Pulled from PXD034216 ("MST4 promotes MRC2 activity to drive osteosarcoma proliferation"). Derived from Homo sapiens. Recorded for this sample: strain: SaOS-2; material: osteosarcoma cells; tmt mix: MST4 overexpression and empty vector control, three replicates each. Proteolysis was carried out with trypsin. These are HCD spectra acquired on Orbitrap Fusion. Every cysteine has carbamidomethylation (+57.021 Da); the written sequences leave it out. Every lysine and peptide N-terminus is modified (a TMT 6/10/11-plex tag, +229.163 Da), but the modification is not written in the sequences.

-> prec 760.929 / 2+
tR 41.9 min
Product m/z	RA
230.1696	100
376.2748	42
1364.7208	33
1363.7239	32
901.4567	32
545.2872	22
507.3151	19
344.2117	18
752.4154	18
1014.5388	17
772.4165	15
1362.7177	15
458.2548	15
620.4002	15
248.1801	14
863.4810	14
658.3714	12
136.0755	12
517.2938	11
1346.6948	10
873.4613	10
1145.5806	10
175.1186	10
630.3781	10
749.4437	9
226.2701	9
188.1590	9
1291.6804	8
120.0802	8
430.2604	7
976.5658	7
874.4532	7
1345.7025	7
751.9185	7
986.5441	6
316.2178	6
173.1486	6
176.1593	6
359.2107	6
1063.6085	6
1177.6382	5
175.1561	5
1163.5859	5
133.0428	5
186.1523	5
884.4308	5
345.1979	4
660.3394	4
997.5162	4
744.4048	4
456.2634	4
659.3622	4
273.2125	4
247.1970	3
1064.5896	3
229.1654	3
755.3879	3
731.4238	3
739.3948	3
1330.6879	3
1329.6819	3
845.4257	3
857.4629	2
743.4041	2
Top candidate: NNSLNELMK (almost certain)
Modified residues: only the fixed ones | Theoretical neutral mass: 1519.8434 Da | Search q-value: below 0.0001 | Source protein: Protein strawberry notch homolog 1 (SBNO1, A3KN83) | Position in protein: 160-168 | Precursor neutral mass: 1519.843 Da | Order taken from the database: none
What each peak is: 376.2748 -> y1 | 507.3151 -> y2 | 620.4002 -> y3 | 749.4437 -> y4 | 863.4810 -> y5 | 976.5658 -> y6 | 1063.6085 -> y7 | 1177.6382 -> y8 | 344.2117 -> b1 | 458.2548 -> b2 | 545.2872 -> b3 | 658.3714 -> b4 | 772.4165 -> b5 | 901.4567 -> b6 | 1014.5388 -> b7 | 1145.5806 -> b8 | 731.4238 -> y4-H2O | 755.3879 -> b5-NH3 | 884.4308 -> b6-NH3 | 997.5162 -> b7-NH3 | 316.2178 -> a1 | 430.2604 -> a2 | 517.2938 -> a3 | 630.3781 -> a4 | 873.4613 -> a6 | 986.5441 -> a7 | 751.9185 -> p-H2O^2 | 752.4154 -> p-NH3^2 | 230.1696 -> intact tag